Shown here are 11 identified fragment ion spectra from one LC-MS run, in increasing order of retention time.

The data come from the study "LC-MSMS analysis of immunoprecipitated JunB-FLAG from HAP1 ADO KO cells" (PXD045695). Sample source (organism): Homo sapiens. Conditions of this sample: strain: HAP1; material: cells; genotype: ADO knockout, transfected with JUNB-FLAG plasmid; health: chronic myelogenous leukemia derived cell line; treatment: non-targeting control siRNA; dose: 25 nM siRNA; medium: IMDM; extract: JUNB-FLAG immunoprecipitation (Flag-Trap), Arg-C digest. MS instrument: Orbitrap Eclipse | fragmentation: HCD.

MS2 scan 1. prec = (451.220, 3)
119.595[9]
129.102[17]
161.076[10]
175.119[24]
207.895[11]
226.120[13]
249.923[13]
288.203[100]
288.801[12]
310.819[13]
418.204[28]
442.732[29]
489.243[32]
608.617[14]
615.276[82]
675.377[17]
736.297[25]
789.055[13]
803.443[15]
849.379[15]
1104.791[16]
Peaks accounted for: 175.12: y1 | 418.20: y4 | 489.24: y5 | 736.30: y7 | 849.38: y8
Ranked matches:
1) INKM[Oxidation]LSC[Carbamidomethyl]AGADR (high, 90%)
Chemical formula: C53H94N18O19S2
Share of listed intensity explained: 24%

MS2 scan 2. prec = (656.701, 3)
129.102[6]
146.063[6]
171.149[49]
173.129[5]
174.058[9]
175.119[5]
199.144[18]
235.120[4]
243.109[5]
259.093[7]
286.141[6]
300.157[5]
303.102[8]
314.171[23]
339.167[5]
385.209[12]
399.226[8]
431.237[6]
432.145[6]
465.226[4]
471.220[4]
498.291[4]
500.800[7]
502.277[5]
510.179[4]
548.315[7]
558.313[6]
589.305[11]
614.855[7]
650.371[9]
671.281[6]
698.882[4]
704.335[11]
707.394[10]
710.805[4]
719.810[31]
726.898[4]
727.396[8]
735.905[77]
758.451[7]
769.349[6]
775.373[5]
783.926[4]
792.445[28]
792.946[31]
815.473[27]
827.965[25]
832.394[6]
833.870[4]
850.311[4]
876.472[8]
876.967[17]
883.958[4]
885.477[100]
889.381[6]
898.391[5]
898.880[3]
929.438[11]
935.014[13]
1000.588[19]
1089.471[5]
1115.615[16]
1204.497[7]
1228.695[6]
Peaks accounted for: 175.12: y1 | 548.32: y5 | 758.45: y7 | 815.47: y8 | 1000.59: y10 | 500.80: y10²⁺ | 1115.62: y11 | 558.31: y11²⁺ | 1228.70: y12 | 614.86: y12²⁺ | 650.37: y13²⁺ | 707.39: y14²⁺ | 735.91: y15²⁺ | 792.45: y16²⁺ | 827.97: y17²⁺ | 885.48: y18²⁺ | 935.01: y19²⁺ | 199.14: b2 | 314.17: b3 | 385.21: b4 | 498.29: b5 | 698.88: y14-NH3²⁺ | 726.90: y15-H2O²⁺ | 727.40: y15-NH3²⁺ | 783.93: y16-NH3²⁺ | 876.47: y18-H2O²⁺ | 876.97: y18-NH3²⁺ | 171.15: a2 | 243.11: int. GNA | 286.14: int. VDA | 300.16: int. DAL | 399.23: int. VDAL | 792.95: y16²⁺ M+1
Ranked matches:
1) VVDALGNAIDGKGPIGSKTR (very high, 99%)
Chemical formula: C84H146N26O28
Share of listed intensity explained: 73%

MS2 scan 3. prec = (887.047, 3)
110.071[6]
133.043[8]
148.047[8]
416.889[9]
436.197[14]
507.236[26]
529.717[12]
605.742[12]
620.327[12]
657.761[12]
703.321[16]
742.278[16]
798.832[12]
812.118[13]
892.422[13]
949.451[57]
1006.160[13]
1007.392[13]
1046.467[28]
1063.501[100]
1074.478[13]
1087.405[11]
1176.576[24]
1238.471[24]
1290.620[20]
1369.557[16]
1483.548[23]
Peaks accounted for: 436.20: y3 | 507.24: y4 | 620.33: y5 | 892.42: y8 | 949.45: y9 | 1063.50: y10 | 1176.58: y11 | 1290.62: y12 | 703.32: b6 | 1007.39: b9 | 1238.47: b11 | 1483.55: b13 | 742.28: b13²⁺ | 798.83: b14²⁺ | 1046.47: y10-NH3 | 133.04: imm(C(cam))
Ranked matches:
1) SC[Carbamidomethyl]REGIC[Carbamidomethyl]GSC[Carbamidomethyl]AMNINGGNTLAC[Carbamidomethyl]TR (high, 90%)
Chemical formula: C100H171N37O38S5
Share of listed intensity explained: 76%

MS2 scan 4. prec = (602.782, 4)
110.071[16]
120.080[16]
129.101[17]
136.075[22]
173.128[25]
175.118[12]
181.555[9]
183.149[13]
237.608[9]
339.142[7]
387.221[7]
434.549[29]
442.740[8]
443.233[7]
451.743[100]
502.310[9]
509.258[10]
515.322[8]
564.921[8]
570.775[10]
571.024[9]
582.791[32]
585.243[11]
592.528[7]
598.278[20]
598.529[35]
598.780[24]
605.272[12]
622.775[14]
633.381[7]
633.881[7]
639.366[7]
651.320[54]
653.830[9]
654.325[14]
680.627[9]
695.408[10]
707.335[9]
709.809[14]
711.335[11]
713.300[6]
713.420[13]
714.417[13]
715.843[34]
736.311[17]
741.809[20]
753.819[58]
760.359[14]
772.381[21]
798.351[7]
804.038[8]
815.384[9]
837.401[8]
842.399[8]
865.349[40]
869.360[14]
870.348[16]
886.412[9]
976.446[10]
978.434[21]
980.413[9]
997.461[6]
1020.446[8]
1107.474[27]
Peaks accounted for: 175.12: y1 | 502.31: y4 | 387.22: y6²⁺ | 451.74: y7²⁺ | 509.26: y8²⁺ | 582.79: y9²⁺ | 651.32: y10²⁺ | 434.55: y10³⁺ | 715.84: y11²⁺ | 772.38: y12²⁺ | 711.34: y17³⁺ | 760.36: y18³⁺ | 605.27: b5 | 736.31: b6 | 865.35: b7 | 978.43: b8 | 1107.47: b9 | 622.78: b10²⁺ | 753.82: b12²⁺ | 442.74: y7-H2O²⁺ | 443.23: y7-NH3²⁺ | 707.34: y11-NH3²⁺ | 598.28: parent-H2O⁴⁺ | 598.53: parent-NH3⁴⁺ | 110.07: imm(H) | 120.08: imm(F) | 598.78: parent-NH3⁴⁺ M+1
Ranked matches:
1) [Acetyl]-SFGRDMELEHFDERDKAQR (very high, 99%)
Chemical formula: C101H154N32O35S
Share of listed intensity explained: 62%

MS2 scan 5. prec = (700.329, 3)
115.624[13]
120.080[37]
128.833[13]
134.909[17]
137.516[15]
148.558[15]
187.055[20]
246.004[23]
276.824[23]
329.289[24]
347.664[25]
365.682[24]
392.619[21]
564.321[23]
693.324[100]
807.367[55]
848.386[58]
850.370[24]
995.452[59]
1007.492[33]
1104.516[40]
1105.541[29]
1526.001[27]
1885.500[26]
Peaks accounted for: 693.32: y5 | 807.37: y6 | 1007.49: y8 | 848.39: b7 | 995.45: b8 | 120.08: b2-H2O²⁺
Ranked matches:
1) KQFEAEDFPSLNPEYER (high, 90%)
Chemical formula: C94H135N23O32
Share of listed intensity explained: 46%

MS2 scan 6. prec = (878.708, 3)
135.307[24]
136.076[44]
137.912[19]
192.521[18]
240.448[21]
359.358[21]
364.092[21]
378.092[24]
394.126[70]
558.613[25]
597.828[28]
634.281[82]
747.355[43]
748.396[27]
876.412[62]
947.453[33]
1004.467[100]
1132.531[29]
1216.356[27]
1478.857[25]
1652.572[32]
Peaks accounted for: 634.28: y5 | 747.36: y6 | 876.41: y7 | 947.45: y8 | 1004.47: y9 | 1132.53: y10 | 394.13: b3 | 136.08: imm(Y)
Ranked matches:
1) YDDMAAC[Carbamidomethyl]MKSVTEQGAELSNEER (high, 90%)
Chemical formula: C105H168N30O43S3
Share of listed intensity explained: 60%

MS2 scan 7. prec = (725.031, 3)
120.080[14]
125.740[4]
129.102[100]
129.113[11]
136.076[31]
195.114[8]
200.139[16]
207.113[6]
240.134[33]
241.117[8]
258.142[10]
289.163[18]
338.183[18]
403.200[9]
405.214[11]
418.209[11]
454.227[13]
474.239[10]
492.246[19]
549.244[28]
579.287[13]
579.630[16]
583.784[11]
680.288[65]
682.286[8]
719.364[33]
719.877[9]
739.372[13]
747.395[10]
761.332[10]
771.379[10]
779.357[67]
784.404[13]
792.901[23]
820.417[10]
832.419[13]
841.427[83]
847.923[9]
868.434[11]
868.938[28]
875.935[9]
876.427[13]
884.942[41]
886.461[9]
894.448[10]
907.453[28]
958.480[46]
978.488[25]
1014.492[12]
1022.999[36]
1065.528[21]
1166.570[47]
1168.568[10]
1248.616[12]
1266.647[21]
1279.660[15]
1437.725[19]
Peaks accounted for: 289.16: y3 | 418.21: y4 | 549.24: y5 | 680.29: y6 | 779.36: y7 | 907.45: y8 | 454.23: y8²⁺ | 978.49: y9 | 1065.53: y10 | 1166.57: y11 | 583.78: y11²⁺ | 1279.66: y12 | 1437.73: y14 | 719.36: y14²⁺ | 792.90: y15²⁺ | 841.43: y16²⁺ | 884.94: y17²⁺ | 958.48: y18²⁺ | 1023.00: y19²⁺ | 258.14: b2 | 405.21: b3 | 492.25: b4 | 894.45: b8 | 1266.65: b12 | 747.40: b14²⁺ | 832.42: y16-H2O²⁺ | 875.94: y17-H2O²⁺ | 1014.49: y19-NH3²⁺ | 240.13: b2-H2O | 241.12: b2-NH3 | 474.24: b4-H2O | 876.43: b8-H2O | 1248.62: b12-H2O | 200.14: int. AK | 403.20: int. PFGT | 120.08: imm(F) | 129.11: imm(R)
Ranked matches:
1) KEFSPFGTITSAKVMMEGGR (very high, 99%)
Chemical formula: C95H153N25O29S2
Share of listed intensity explained: 72%

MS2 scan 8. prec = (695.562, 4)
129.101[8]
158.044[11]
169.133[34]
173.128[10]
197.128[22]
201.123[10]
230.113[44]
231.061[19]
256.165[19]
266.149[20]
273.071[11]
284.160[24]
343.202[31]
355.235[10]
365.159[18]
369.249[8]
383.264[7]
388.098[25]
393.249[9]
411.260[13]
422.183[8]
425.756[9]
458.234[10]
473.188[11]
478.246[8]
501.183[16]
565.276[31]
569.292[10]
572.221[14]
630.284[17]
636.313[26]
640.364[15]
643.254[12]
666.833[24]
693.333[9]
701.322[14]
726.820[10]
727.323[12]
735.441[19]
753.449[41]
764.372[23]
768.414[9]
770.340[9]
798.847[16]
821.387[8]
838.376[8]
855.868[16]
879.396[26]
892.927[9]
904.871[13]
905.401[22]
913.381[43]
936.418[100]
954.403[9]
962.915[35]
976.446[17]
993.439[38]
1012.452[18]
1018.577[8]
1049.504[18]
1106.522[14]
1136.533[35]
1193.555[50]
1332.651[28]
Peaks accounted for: 458.23: y4 | 630.28: y6 | 701.32: y7 | 905.40: y9 | 976.45: y10 | 726.82: y14²⁺ | 770.34: y15²⁺ | 798.85: y16²⁺ | 855.87: y17²⁺ | 913.38: y18²⁺ | 962.92: y19²⁺ | 1012.45: y20²⁺ | 158.04: b1 | 273.07: b2 | 388.10: b3 | 501.18: b4 | 572.22: b5 | 643.25: b6 | 904.87: y18-NH3²⁺ | 954.40: y19-NH3²⁺ | 473.19: a4 | 256.17: int. IAA | 355.24: int. AALV | 369.25: int. IAAL | 383.26: int. ALVV | 727.32: y14²⁺ M+1
Ranked matches:
1) [Acetyl]-DDDIAALVVDNGSGMC[Carbamidomethyl]KAGFAGDDAPR (very high, 99%)
Chemical formula: C114H179N33O44S2
Share of listed intensity explained: 33%

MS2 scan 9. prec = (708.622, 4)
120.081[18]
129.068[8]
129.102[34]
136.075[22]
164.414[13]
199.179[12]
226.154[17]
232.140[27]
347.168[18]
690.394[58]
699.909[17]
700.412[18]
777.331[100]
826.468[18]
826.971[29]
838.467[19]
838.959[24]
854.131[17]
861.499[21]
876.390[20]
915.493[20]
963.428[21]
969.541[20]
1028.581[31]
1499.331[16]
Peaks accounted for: 232.14: y2 | 347.17: y3 | 777.33: y7 | 876.39: y8 | 963.43: y9 | 915.49: b9 | 1028.58: b10 | 699.91: b13²⁺ | 826.47: b16-H2O²⁺ | 826.97: b16-NH3²⁺ | 969.54: b19-H2O²⁺ | 700.41: b13²⁺ M+1
Ranked matches:
1) SLARELSGTIKEILGTAQSVGC[Carbamidomethyl]NVDGR (high, 90%)
Chemical formula: C117H203N37O42S
Share of listed intensity explained: 55%

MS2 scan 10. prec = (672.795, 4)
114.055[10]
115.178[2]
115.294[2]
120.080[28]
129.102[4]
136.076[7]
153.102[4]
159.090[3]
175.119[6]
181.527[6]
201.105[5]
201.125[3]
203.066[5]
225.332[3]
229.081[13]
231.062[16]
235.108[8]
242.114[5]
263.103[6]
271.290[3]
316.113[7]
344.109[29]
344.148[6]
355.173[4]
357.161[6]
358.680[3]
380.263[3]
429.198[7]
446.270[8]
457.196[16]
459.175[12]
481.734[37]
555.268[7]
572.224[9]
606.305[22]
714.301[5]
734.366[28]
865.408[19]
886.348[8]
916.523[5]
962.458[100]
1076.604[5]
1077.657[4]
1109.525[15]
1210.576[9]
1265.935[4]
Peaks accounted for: 175.12: y1 | 446.27: y4 | 606.31: y5 | 734.37: y6 | 865.41: y7 | 962.46: y8 | 481.73: y8²⁺ | 1109.53: y9 | 555.27: y9²⁺ | 1210.58: y10 | 114.06: b1 | 229.08: b2 | 344.11: b3 | 457.20: b4 | 572.22: b5 | 358.68: y6-H2O²⁺ | 316.11: a3 | 429.20: a4 | 203.07: int. DD-CO | 231.06: int. DD | 235.11: int. DF-CO | 263.10: int. DF | 344.15: int. DDL | 357.16: int. PMQ | 459.18: int. DDLD | 120.08: imm(F)
Ranked matches:
1) [Acetyl]-ADDLDFETGDAGASATFPMQC[Carbamidomethyl]SALR (very high, 99%)
Chemical formula: C112H170N30O43S2
Share of listed intensity explained: 83%

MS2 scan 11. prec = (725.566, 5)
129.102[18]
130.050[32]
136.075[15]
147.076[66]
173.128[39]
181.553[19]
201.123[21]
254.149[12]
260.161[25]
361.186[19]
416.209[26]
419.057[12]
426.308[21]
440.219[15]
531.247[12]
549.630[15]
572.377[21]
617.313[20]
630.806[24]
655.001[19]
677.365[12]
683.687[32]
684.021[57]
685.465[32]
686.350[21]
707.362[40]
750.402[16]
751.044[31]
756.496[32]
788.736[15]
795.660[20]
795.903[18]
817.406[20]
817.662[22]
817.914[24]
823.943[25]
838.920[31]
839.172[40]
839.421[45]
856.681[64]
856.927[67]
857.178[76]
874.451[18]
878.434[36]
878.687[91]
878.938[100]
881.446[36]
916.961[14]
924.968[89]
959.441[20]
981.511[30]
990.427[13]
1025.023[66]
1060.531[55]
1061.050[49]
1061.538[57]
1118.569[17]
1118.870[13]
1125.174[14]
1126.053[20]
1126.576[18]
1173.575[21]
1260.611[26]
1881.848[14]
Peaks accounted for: 361.19: y3 | 416.21: y7²⁺ | 686.35: y12²⁺ | 750.40: y13²⁺ | 823.94: y14²⁺ | 549.63: y14³⁺ | 881.45: y15²⁺ | 924.97: y16²⁺ | 981.51: y17²⁺ | 1025.02: y18²⁺ | 683.69: y18³⁺ | 1060.53: y19²⁺ | 707.36: y19³⁺ | 1126.05: y20²⁺ | 751.04: y20³⁺ | 788.74: y21³⁺ | 201.12: b2 | 1260.61: b12 | 630.81: b12²⁺ | 1173.58: y21-H2O²⁺ | 254.15: b3-H2O | 173.13: a2 | 684.02: y18³⁺ M+1
Ranked matches:
1) ISASSATRELDELMASLSDFKIQGLEQRADGER (high, 90%)
Chemical formula: C151H251N45O56S
Share of listed intensity explained: 37%